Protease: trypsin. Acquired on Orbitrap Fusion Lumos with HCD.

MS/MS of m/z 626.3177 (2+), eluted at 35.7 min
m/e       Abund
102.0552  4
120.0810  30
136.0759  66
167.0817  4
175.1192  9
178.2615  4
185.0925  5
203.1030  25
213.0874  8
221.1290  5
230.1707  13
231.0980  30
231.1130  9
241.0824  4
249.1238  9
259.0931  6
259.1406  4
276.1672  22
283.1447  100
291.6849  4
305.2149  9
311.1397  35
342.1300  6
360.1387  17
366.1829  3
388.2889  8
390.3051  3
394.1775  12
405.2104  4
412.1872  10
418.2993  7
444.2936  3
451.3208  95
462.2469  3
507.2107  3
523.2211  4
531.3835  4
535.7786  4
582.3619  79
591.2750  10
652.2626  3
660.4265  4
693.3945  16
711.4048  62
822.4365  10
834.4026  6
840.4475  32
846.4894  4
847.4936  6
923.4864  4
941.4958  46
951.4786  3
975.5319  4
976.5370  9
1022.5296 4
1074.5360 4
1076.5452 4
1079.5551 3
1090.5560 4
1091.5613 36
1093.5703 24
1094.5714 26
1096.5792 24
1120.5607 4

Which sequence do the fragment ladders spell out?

Taking the precursor at m/z 626.3177 with its charge of 2+, we get a neutral mass of 1250.621 Da.

y series | from C-terminus | start H2O + H+ (19.018):
y1 451.3208: +432.3030 = K(+304.21)
y2 582.3619: +131.0411 = M
y3 711.4048: +129.0429 = E
y4 840.4475: +129.0427 = E
y5 941.4958: +101.0483 = T
MH+ - last y ion: 310.13 = a gap (could be F + Y, in either order)

Start at 1.007 (a proton) and follow the b series from the N-terminus:
b2 311.1397: +310.1324 = a gap (could be F + Y, in either order)
b3 412.1872: +101.0475 = T

What the steps support is (310.1324 Da)TEEMK[+304.2071]; they leave the rest open.

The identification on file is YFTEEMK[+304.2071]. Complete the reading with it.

310.1324: YF, 310.132 by calculation
The peptide's calculated mass is 1250.618 Da.

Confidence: near certain
Ions assigned: 102.0552 (immonium E), 120.0810 (immonium F), 136.0759 (immonium Y), 203.1030 (internal-TE-CO), 213.0874 (internal-TE-H2O), 221.1290 (internal-FT-CO), 231.0980 (internal-TE), 231.1130 (internal-FT-H2O), 241.0824 (internal-EE-H2O), 249.1238 (internal-FT), 259.0931 (internal-EE), 283.1447 (a2), 305.2149 (whole tag), 311.1397 (b2), 342.1300 (internal-TEE-H2O), 360.1387 (internal-TEE), 394.1775 (b3-H2O), 412.1872 (b3), 451.3208 (y1), 462.2469 (y5-H2O²⁺), 507.2107 (internal-FTEE), 523.2211 (b4-H2O), 535.7786 (y6-H2O²⁺), 582.3619 (y2), 652.2626 (b5-H2O), 693.3945 (y3-H2O), 711.4048 (y3), 822.4365 (y4-H2O), 840.4475 (y4), 923.4864 (y5-H2O), 941.4958 (y5)